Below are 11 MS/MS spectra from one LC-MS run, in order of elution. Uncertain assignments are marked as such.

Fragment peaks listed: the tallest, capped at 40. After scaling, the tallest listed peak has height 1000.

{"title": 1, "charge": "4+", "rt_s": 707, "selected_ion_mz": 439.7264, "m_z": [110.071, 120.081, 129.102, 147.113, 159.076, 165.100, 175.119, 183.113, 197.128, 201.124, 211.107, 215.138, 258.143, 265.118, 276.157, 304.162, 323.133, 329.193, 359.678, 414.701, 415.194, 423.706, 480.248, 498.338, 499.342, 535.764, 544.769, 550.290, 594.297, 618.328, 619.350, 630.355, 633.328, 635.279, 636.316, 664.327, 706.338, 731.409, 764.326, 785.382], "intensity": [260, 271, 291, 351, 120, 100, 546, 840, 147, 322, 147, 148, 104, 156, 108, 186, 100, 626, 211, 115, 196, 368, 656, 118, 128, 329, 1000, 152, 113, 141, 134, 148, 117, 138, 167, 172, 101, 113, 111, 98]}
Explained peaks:
b2-H2O: 183.113
y3: 329.193
y1: 175.119
b2: 201.124
y3^2: 165.100
Top candidate: ISKDDPSEKDALQPGR 60%
Measured neutral mass: 1754.876 Da

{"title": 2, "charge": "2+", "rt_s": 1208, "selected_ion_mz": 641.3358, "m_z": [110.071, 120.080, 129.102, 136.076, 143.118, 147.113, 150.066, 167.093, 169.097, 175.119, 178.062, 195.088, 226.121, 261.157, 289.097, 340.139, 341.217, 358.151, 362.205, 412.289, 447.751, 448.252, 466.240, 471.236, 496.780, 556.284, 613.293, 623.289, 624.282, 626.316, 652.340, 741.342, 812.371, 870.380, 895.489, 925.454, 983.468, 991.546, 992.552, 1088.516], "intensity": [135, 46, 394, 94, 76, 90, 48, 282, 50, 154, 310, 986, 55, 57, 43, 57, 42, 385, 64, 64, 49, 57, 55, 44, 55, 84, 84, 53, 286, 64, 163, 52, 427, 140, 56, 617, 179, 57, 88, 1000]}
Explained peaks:
y1-H2O: 129.102
y8: 983.468
y7: 870.380
Y immonium: 136.076
y1: 147.113
y9^2: 556.284
a2: 143.118
y3: 362.205
y5: 626.316
b4: 412.289
y2: 261.157
y6: 741.342
Top candidate: GLKLEDTYTNK 90%
Modifications: none; Elemental formula: C56H92N14O20; Protein: Hydroxymethylglutaryl-CoA synthase, mitochondrial (HMGCS2, Q2KIE6); Measured neutral mass: 1280.657 Da
Further peaks fit a co-eluting peptide: GHYLC[+57.0215]SVYGAR, charge 2, m/z 641.80; its peaks: y1 175.119, b2 195.088, b3 358.151, y4 466.240, b4 471.236, y6 652.340, y7 812.371, y8 925.454, y9 1088.516

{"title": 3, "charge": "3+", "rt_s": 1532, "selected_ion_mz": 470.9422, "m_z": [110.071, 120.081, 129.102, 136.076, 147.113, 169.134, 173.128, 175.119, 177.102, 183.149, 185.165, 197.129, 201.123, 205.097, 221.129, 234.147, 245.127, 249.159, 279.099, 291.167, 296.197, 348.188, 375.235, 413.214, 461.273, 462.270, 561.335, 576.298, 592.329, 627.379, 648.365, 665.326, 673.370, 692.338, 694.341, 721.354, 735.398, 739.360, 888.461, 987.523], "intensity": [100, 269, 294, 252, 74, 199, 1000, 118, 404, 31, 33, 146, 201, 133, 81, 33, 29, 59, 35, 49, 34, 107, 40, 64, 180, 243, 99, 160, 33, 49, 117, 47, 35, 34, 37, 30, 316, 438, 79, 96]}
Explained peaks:
y1-H2O: 129.102
F immonium: 120.081
H immonium: 110.071
y8: 987.523
y7: 888.461
y1: 147.113
y3: 413.214
y5: 673.370
y10^2: 592.329
Top candidate: VKPVVSQFLHEK 90%
Modifications: none; Elemental formula: C66H107N17O17; Protein: Fatty acid desaturase 6 (FADS6, A2VE15); Measured neutral mass: 1409.805 Da

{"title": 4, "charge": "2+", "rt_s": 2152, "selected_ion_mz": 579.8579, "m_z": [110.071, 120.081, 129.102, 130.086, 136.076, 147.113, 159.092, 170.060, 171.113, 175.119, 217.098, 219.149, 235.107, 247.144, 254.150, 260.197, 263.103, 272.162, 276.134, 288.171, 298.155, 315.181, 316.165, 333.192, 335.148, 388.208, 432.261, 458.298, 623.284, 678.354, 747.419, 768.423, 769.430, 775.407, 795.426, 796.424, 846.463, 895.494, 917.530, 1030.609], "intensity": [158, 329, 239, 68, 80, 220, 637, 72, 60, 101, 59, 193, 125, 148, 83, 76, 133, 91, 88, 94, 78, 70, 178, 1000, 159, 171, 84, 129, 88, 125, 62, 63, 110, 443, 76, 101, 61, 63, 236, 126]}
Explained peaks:
y1-H2O: 129.102
y9: 917.530
y1: 147.113
y10: 1030.609
y2: 260.197
y1-NH3: 130.086
y7: 747.419
Top candidate: KLGLSTLEGLK 90%
Modifications: none; Elemental formula: C52H95N13O16; Protein: TPD52 like 2 (TPD52L2, A0A3Q1MQD7); Measured neutral mass: 1157.701 Da

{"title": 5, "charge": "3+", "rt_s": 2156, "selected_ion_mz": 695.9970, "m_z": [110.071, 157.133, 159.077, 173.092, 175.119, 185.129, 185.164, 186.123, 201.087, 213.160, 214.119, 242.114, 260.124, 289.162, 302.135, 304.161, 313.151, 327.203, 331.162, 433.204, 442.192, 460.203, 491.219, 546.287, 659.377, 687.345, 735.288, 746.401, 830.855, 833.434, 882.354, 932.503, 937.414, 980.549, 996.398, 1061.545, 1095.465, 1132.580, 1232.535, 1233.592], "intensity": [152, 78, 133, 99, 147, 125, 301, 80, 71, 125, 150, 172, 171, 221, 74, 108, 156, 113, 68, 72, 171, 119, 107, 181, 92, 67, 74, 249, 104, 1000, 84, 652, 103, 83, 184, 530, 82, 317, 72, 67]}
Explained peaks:
H immonium: 110.071
y1: 175.119
b2: 185.129
a2: 157.133
Top candidate: LAASGDGGLQELSGHFENQR 60%
Measured neutral mass: 2084.969 Da
Further peaks fit a co-eluting peptide: TGTAEVSSILEER, charge 2, m/z 696.35; its peaks: b2 159.077, b3 260.124, y2 304.161, b4 331.162, y3 433.204, b5 460.203, y4 546.287, y5 659.377, y6 746.401, y7 833.434, y8 932.503, y9 1061.545, y10 1132.580

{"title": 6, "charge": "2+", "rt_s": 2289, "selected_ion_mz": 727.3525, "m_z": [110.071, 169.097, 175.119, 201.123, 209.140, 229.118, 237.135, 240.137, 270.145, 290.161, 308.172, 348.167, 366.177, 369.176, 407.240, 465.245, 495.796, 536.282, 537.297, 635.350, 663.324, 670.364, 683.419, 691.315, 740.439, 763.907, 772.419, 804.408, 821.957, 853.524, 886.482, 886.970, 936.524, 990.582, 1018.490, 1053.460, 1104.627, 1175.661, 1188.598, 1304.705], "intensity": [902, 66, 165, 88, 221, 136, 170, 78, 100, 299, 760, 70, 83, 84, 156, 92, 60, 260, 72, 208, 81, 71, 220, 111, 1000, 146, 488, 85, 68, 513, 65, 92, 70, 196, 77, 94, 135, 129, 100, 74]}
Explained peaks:
b3-H2O: 270.145
y9: 1053.460
Top candidate: SSLIC[+57.0215]QATDFSPK 60%
Measured neutral mass: 1452.690 Da

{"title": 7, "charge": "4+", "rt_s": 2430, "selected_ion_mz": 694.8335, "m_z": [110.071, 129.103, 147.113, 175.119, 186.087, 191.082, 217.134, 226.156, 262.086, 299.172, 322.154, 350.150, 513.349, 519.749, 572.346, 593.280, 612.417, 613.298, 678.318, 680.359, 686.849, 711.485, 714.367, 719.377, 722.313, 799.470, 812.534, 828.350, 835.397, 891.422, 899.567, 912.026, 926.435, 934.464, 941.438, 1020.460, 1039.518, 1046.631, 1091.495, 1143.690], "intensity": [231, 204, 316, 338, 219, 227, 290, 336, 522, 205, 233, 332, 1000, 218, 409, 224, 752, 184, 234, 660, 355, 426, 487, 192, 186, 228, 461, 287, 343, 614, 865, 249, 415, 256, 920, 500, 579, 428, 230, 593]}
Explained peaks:
y5: 714.367
y1: 147.113
H immonium: 110.071
y1-H2O: 129.103
Top candidate: [-17.0265]-QVEATVHKGDEC[+57.0215]QMLGPAQPFHWK 60%
Measured neutral mass: 2775.305 Da
Further peaks fit a co-eluting peptide: TC[+57.0215]PKPDELPFSTVVPLKR, charge 3, m/z 695.38; its peaks: y1 175.119, b2 262.086, y4 513.349, y5 612.417, y6 711.485, y7 812.534, b7 828.350, y8 899.567, b8 941.438, y9 1046.631, y10 1143.690

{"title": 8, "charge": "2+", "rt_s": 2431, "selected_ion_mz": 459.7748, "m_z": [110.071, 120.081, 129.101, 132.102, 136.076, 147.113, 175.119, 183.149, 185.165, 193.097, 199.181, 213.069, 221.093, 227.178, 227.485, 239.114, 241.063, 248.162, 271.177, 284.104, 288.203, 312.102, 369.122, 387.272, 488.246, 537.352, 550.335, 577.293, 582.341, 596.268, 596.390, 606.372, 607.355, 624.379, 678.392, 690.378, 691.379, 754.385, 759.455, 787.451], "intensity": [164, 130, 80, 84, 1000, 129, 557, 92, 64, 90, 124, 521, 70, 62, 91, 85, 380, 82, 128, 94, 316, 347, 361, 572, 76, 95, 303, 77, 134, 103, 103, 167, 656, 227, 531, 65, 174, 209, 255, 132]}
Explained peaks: none
Top candidate: unassigned
Measured neutral mass: 917.535 Da

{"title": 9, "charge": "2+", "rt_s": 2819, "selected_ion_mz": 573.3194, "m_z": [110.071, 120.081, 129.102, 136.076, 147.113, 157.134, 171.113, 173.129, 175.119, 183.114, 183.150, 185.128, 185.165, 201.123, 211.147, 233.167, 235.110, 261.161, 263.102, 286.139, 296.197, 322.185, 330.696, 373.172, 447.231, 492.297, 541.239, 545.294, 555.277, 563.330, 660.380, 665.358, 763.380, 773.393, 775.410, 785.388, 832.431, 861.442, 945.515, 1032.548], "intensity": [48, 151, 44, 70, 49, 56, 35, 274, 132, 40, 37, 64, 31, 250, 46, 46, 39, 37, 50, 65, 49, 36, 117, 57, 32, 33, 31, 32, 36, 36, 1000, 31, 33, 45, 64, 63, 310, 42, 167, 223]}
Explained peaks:
y6: 660.380
y8: 832.431
a2: 173.129
b2: 201.123
y10: 1032.548
y9: 945.515
F immonium: 120.081
y1: 175.119
y6^2: 330.696
LGD internal: 286.139
y7: 775.410
SLGD internal: 373.172
b3-H2O: 296.197
b2-H2O: 183.114
y5: 563.330
y2: 322.185
LG internal: 171.113
y4: 492.297
Top candidate: ISLGDPAAVFR 99%
Modifications: none; Elemental formula: C52H84N14O15; Protein: Collagen alpha-2(VI) chain (COL6A2, A0AAA9TXG2); Measured neutral mass: 1144.624 Da

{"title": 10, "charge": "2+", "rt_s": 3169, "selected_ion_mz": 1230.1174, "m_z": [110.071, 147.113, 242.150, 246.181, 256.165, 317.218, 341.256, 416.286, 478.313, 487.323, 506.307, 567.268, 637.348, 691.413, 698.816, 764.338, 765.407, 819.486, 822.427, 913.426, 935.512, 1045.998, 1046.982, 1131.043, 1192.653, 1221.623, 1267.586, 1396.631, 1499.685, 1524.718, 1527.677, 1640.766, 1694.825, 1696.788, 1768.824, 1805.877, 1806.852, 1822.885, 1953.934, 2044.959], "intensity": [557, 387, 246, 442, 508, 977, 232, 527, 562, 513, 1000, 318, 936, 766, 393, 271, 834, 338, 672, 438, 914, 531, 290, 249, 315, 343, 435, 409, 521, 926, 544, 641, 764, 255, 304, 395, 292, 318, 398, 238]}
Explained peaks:
b5: 506.307
y3: 317.218
b6: 637.348
y14: 1524.718
b9: 935.512
b7: 765.407
y7: 691.413
y16: 1694.825
b8: 822.427
b15: 1640.766
a5: 478.313
H immonium: 110.071
b14: 1527.677
y19^2: 1045.998
y4: 416.286
a14: 1499.685
y5: 487.323
b3: 256.165
y2: 246.181
b17^2: 913.426
b12: 1267.586
b13: 1396.631
y18: 1953.934
y17-NH3: 1805.877
b13^2: 698.816
y1: 147.113
y17: 1822.885
y11: 1192.653
b16: 1768.824
b14^2: 764.338
y21^2: 1131.043
LQ internal: 242.150
Top candidate: VVGIHMQGIGC[+57.0215]DEMLQGFAVAVK 99%
Modifications: carbamidomethylation on C11; Elemental formula: C107H175N29O31S3; Protein: Glutathione reductase (GSR, E1BKZ1); Measured neutral mass: 2458.220 Da

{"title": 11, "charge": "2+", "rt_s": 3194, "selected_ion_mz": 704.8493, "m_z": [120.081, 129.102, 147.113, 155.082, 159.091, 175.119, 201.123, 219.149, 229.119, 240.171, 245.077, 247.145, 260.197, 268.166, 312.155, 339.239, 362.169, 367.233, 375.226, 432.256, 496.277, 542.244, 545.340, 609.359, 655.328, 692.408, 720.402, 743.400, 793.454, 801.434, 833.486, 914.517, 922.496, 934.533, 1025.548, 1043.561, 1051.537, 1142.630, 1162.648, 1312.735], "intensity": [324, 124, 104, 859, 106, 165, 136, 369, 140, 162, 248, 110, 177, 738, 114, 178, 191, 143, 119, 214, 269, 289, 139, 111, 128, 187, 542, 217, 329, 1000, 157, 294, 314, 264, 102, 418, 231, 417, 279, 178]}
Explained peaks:
y7: 793.454
F immonium: 120.081
y8: 922.496
b2: 245.077
y9: 1051.537
y4: 432.256
y6: 692.408
y1: 175.119
y5: 545.340
Top candidate: EDLEETFISLGR 99%
Modifications: none; Elemental formula: C61H97N15O23; Protein: UDP-glucuronosyltransferase (UGT1A1, A7YWD3); Measured neutral mass: 1407.684 Da

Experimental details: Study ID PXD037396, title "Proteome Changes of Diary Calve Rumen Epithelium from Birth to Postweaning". The sample was prepared from Bos taurus. Sample conditions: strain: Holstein; material: rumen epithelium. Proteins were subjected to digestion with trypsin. MS instrument: Q Exactive HF | fragmentation: HCD.